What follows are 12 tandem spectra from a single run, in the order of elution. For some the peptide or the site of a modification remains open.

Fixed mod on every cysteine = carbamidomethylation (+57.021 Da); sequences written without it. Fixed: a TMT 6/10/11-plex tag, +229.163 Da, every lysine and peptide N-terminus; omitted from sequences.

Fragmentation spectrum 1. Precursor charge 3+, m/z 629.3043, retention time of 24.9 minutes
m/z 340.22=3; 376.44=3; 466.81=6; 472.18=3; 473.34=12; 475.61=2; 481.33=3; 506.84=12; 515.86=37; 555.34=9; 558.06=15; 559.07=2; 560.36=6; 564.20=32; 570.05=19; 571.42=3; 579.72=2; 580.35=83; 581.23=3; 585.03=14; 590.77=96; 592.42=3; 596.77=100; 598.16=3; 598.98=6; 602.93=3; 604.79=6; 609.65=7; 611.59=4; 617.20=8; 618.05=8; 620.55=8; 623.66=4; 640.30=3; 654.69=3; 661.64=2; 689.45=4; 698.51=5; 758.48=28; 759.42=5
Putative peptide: RHSS(+79.97)PSS(+79.97)PTSPK, 0.65; or RHS(+79.97)SPSS(+79.97)PTSPK, 0.20; or RHSS(+79.97)PS(+79.97)SPTSPK, 0.05
Source protein: Cyclin-dependent kinase 14 (Cdk14, O35495)
Interpreted peaks, assuming the first: prec-H3PO4(3+) at 596.77; b7-H3PO4(2+) at 515.86; b8-H3PO4(2+) at 564.20; y5 at 758.48; y7(2+) at 506.84; y2 at 473.34; y8(2+) at 555.34; y3 at 560.36; b4-H3PO4(2+) at 340.22

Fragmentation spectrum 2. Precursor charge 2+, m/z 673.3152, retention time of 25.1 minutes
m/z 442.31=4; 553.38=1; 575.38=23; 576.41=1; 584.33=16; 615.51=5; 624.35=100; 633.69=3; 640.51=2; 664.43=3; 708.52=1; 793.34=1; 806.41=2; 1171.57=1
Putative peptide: S(+79.97)RPSS(+79.97)PAVR, 0.75; or S(+79.97)RPS(+79.97)SPAVR, 0.10; or something unlisted, 0.15
Source protein: Zinc finger Ran-binding domain-containing protein 2 (Zranb2, Q9R020)
Interpreted peaks, assuming the first: prec-H3PO4(2+) at 624.35; y4 at 442.31; prec-H2O(2+) at 664.43; b5-H3PO4 at 806.41; b8 at 1171.57; b2 at 553.38

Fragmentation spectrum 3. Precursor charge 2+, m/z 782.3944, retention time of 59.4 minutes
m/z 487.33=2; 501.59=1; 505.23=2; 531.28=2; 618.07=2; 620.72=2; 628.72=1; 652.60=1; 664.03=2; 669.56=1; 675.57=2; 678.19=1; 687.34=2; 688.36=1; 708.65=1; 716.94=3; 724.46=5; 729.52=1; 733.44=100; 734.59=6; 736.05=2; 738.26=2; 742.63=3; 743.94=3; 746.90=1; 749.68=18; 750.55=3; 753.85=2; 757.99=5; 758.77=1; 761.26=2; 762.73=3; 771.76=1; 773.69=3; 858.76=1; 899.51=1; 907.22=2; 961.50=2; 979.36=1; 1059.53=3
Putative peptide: RDYS(+79.97)IDEK, 0.75; or RDY(+79.97)SIDEK, 0.15
Source protein: Voltage-dependent calcium channel beta subunit-associated regulatory protein (Cbarp, Q66L44)
Interpreted peaks, assuming the first: b6 at 1059.53; y2 at 505.23; b6-H3PO4 at 961.50

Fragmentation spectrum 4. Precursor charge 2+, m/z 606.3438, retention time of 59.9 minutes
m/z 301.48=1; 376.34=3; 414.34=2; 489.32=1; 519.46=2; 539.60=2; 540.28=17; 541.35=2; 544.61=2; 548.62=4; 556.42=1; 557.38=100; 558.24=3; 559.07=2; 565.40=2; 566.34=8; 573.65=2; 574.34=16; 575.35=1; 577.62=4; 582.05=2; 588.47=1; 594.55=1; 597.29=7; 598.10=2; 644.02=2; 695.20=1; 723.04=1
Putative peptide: ALGS(+79.97)PTK, 0.95
Intensity explained: 76%; Source protein: N-acetylneuraminate-9-phosphate synthase (Nans, Q99J77)
Interpreted peaks: prec-H3PO4(2+) at 557.38; b4-H3PO4 at 540.28; y3 at 574.34; prec-H2O(2+) at 597.29; y1 at 376.34; b4-H3PO4 iso1 at 541.35; y3 iso1 at 575.35

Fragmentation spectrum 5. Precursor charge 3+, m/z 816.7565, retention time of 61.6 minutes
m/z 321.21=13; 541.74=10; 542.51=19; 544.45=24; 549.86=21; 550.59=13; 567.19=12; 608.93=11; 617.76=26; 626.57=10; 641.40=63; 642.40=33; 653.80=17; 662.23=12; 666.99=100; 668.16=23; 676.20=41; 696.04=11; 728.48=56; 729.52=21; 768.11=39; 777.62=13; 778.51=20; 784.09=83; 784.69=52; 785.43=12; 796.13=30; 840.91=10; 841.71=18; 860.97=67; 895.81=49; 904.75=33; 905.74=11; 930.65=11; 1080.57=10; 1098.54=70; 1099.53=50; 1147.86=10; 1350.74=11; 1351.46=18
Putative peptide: RSSQPS(+79.97)PTTVPASDSPPAK, 0.60; or RSSQPSPTT(+79.97)VPASDSPPAK, 0.10; or RSSQPSPT(+79.97)TVPASDSPPAK, 0.10; or something unlisted, 0.20
Source protein: MAP7 domain-containing protein 1 (Map7d1, A2AJI0)
Interpreted peaks, assuming the first: b10-H2O(2+) at 666.99; prec-H3PO4(3+) at 784.09; y9 at 1098.54; b14(2+) at 860.97; y4 at 641.40; y5 at 728.48; y9 iso1 at 1099.53; b10(2+) at 676.20; y4 iso1 at 642.40; b15(2+) at 904.75; b9-NH3(2+) or b9-H2O(2+) at 617.76; y3 at 544.45; y5 iso1 at 729.52; y9(2+) at 549.86; y4(2+) at 321.21; b5 at 785.43; b10 at 1350.74; y7 at 930.65; y9-H2O at 1080.57; b9(2+) at 626.57

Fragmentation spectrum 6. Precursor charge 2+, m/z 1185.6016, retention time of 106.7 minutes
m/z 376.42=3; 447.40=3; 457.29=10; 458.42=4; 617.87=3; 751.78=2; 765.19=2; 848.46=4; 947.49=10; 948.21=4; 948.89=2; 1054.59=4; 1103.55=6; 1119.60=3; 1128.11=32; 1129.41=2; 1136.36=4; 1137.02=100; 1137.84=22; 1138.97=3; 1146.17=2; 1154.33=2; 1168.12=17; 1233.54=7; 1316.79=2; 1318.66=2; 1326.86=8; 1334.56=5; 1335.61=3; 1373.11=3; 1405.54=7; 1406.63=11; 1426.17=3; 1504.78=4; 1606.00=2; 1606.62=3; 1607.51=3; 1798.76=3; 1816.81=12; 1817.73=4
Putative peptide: TGS(+79.97)PLTVATGNDQAATEAK, 0.90; or T(+79.97)GSPLTVATGNDQAATEAK, 0.10
Intensity explained: 53%; Source protein: SH3-containing GRB2-like protein 3-interacting protein 1 (Sgip1, Q8VD37)
Interpreted peaks, assuming the first: prec-H3PO4(2+) at 1137.02; b12-NH3 at 1406.63; y7 or b7-H2O at 947.49; b3-H3PO4 at 457.29; y10 at 1233.54; y11 at 1334.56; y13 at 1504.78; b3-H3PO4 iso1 at 458.42; b6-H2O at 848.46; y11 iso1 at 1335.61; y1 at 376.42; y16-NH3 at 1798.76; y2 at 447.40; b9-H2O at 1119.60; y11-H2O at 1316.79; b5 at 765.19

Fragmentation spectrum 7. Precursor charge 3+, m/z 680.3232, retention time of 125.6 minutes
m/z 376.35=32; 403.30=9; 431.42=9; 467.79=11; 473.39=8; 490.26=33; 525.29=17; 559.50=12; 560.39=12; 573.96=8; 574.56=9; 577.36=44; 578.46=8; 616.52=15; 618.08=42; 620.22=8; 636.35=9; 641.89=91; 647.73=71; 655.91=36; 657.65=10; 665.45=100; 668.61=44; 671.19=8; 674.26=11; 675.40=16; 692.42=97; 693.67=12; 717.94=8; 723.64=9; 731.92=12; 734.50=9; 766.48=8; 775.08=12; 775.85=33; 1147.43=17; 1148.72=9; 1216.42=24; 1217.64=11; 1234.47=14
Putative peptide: GGLYNS(+79.97)MDSLDSNK, 0.95
Intensity explained: 60%; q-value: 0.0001; Source protein: Disks large-associated protein 2 (Dlgap2, Q8BJ42)
Interpreted peaks: b10-H2O(2+) at 665.45; y4 at 692.42; prec-H3PO4(3+) at 647.73; y3 at 577.36; b9(2+) at 618.08; y2 at 490.26; y1 at 376.35; b8 at 1147.43; b8-H3PO4(2+) at 525.29; y4-NH3 at 675.40; b9 at 1234.47; y3-NH3 at 560.39; b11(2+) at 731.92; b7-H3PO4(2+) at 467.79; y5(2+) at 403.30; b5 at 734.50; b8(2+) at 574.56; y3 iso1 at 578.46; b12-H2O(2+) at 766.48; b4 at 620.22

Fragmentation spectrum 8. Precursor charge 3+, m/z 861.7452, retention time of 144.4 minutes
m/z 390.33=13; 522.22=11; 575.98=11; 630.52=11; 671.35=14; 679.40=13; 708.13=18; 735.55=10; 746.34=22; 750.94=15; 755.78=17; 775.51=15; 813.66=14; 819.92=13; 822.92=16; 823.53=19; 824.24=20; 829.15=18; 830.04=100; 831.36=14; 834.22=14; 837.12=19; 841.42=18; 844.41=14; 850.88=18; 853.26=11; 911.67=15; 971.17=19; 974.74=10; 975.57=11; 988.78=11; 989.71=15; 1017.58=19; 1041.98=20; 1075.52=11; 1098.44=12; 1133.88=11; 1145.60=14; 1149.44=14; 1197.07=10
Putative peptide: ETTGGAPTMS(+79.97)PDLEQEQLTIR, 0.85; or something unlisted, 0.15
Intensity explained: 17%; Source protein: Reticulon-3 (Rtn3, Q9ES97)
Interpreted peaks: b6 at 746.34; prec-H3PO4(3+) at 829.15; b13-H2O(2+) at 775.51; y11(2+) at 671.35; b18(2+) at 1098.44; b9 at 1075.52; y5 at 630.52; b13-H3PO4(2+) at 735.55

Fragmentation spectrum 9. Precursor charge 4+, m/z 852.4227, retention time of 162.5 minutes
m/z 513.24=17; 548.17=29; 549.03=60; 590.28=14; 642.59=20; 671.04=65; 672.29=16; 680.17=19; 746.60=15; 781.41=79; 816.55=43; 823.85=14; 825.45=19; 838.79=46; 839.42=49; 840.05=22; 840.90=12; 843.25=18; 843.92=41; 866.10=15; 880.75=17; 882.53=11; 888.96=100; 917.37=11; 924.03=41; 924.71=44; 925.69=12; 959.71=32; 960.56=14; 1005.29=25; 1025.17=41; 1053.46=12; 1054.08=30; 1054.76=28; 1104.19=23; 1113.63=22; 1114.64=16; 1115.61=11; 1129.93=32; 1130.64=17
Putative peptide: SPPVAMETASTGMAAVPDALDHSPSS(+79.97)TLK, 0.30; or SPPVAMETASTGMAAVPDALDHS(+79.97)PSSTLK, 0.25; or SPPVAMETASTGMAAVPDALDHSPS(+79.97)STLK, 0.20; or SPPVAMETASTGMAAVPDALDHSPSST(+79.97)LK, 0.10
Source protein: Reticulon-1 (Rtn1, Q8K0T0)
Interpreted peaks, assuming the first: b15(2+) at 816.55; y17(2+) at 1025.17; y15(2+) at 924.03; y16(2+) at 959.71; y19(2+) at 1104.19; b9 at 1113.63; b9 iso1 at 1114.64; y5-H3PO4 at 746.60; b16(2+) or y23(3+) at 866.10; y3 at 590.28; y18(2+) at 1053.46

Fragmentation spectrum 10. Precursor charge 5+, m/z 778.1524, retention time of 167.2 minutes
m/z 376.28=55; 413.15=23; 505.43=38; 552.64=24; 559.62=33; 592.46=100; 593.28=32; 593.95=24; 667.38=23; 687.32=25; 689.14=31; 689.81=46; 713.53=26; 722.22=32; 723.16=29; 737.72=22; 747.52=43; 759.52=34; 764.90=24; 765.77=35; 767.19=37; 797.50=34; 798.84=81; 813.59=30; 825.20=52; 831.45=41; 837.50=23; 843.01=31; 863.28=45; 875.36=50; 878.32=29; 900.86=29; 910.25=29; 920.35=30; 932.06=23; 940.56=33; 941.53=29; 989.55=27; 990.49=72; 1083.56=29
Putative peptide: ASAGHAVS(+79.97)ITQDDGGADDWETDPDFVNDVSEK, 0.35; or ASAGHAVSIT(+79.97)QDDGGADDWETDPDFVNDVSEK, 0.30; or AS(+79.97)AGHAVSITQDDGGADDWETDPDFVNDVSEK, 0.25; or something unlisted, 0.10
Source protein: Src substrate cortactin (Cttn, Q60598)
Interpreted peaks, assuming the first: y3 at 592.46; b8 at 990.49; y1 at 376.28; y11(2+) at 747.52; y2 at 505.43; b18-H3PO4(2+) at 940.56; y3 iso1 at 593.28; y6 at 920.35; b18(2+) at 989.55; b9(2+) at 552.64; b17(2+) at 932.06

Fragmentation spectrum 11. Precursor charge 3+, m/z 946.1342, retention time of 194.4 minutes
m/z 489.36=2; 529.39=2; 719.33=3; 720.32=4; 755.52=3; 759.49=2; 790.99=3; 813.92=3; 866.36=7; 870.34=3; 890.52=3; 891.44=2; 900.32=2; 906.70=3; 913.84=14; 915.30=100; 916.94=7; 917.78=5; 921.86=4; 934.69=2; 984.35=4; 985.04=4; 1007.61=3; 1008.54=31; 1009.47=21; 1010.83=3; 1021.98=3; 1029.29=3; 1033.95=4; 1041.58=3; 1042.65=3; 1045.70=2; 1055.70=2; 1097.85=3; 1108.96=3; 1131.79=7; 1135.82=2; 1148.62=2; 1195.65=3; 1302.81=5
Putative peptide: WLPEGPVPQSPPASMYGSTGS(+79.97)LIR, 0.30; or WLPEGPVPQSPPASMYGS(+79.97)TGSLIR, 0.25; or WLPEGPVPQSPPASMYGST(+79.97)GSLIR, 0.20; or WLPEGPVPQS(+79.97)PPASMYGSTGSLIR, 0.10; or something unlisted, 0.15
Source protein: PH and SEC7 domain-containing protein 1 (Psd, Q5DTT2)
Interpreted peaks, assuming the first: y17(2+) at 915.30; b7 at 1008.54; b7 iso1 at 1009.47; prec-H3PO4(3+) at 913.84; b10-H2O at 1302.81; b4 at 755.52; y8 at 870.34; y20(2+) at 1041.58; b2 at 529.39

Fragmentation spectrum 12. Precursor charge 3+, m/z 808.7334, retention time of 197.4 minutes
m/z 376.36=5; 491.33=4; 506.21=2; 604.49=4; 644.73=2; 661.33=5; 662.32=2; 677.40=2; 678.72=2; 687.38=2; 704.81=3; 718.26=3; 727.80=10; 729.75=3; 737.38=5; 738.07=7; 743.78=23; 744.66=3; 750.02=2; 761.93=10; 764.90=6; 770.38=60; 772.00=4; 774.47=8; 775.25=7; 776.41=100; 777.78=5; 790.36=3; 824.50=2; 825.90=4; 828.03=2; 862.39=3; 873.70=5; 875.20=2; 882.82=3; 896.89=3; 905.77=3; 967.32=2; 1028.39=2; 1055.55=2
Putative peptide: SLS(+79.97)TSGES(+79.97)LYHVLGLDK, 0.15; or SLSTS(+79.97)GES(+79.97)LYHVLGLDK, 0.15; or SLST(+79.97)SGES(+79.97)LYHVLGLDK, 0.10; or S(+79.97)LSTSGES(+79.97)LYHVLGLDK, 0.10; or something unlisted, 0.50
Interpreted peaks, assuming the first: prec-H3PO4(3+) at 776.41; y10(2+) or b11-H3PO4(2+) at 727.80; y5 at 774.47; y1 at 376.36; y4 at 661.33; y3 at 604.49; y2 at 491.33; b12(2+) at 825.90; y4 iso1 at 662.32; b6-H2O at 824.50; b5-H3PO4 at 687.38

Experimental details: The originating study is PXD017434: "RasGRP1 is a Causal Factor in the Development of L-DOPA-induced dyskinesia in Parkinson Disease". In terms of species, the sample is from Mus musculus. Striatum lysed in RIPA, acetone precipitated, reduced/alkylated, trypsin digested, TMT labelled and pooled; phosphopeptides enriched with Fe-NTA; nanoLC on PepMap C18 (240 min gradient), Orbitrap Fusion SPS-MS3. Sample conditions: material: striatum; treatment: L-DOPA; extract: phosphopeptide enrichment (Fe-NTA). Cleavage enzyme: trypsin. Instrument: Orbitrap Fusion; fragmentation: CID. Fragment masses are of low resolution, good to about 0.5 m/z.